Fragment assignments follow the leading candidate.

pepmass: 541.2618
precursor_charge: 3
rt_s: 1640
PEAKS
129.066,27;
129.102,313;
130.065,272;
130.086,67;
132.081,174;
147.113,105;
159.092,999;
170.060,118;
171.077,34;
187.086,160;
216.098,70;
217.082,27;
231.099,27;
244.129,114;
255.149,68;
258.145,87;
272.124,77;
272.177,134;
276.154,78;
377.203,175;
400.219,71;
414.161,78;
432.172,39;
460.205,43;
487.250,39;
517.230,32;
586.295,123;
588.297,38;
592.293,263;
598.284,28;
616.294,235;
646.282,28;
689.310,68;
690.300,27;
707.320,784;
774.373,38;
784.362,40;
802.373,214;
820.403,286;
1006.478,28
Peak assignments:
147.113: y1 +K
276.154: y2 +E
377.203: y3 +T
592.293: y5 +SQ
707.320: y6 +D
820.403: y7 +I
1006.478: y8 +W
217.082: b2 +TD
460.205: b4 +KD
517.230: b5 +G
616.294: b6 +V
802.373: b7 +W
129.102: y1-H2O
130.086: y1-NH3
258.145: y2-H2O
487.250: y4-H2O
244.129: y4-H2O++
689.310: y6-H2O
690.300: y6-NH3
598.284: b6-H2O
784.362: b7-H2O
588.297: a6
774.373: a7
216.098: SQ internal
231.099: TE internal
272.124: DGV internal
400.219: KDGV internal
432.172: DSQT internal
159.092: immonium W
Interpretation: TDKDGVWIDSQTEK
How sure: almost certain, 99%
PTMs: none; Formula: C69H108N18O27; Monoisotopic mass: 1620.7631 Da; Mass error: +0.3 ppm; Bonds covered: 10 of 13; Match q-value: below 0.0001; Protein: Uncharacterized protein (F6W70_09220, A0A4Y4B7N7); Protein positions: 68-81; Measured neutral mass: 1620.764 Da; Residues whose order the peaks leave open: T1-D2, K3-D4, S10-Q11

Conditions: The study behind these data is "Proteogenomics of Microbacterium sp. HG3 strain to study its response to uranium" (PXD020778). Sample origin: Microbacterium sp. Conditions of this sample: strain: HG3. The protease used was trypsin. Acquisition instrument: Q Exactive HF.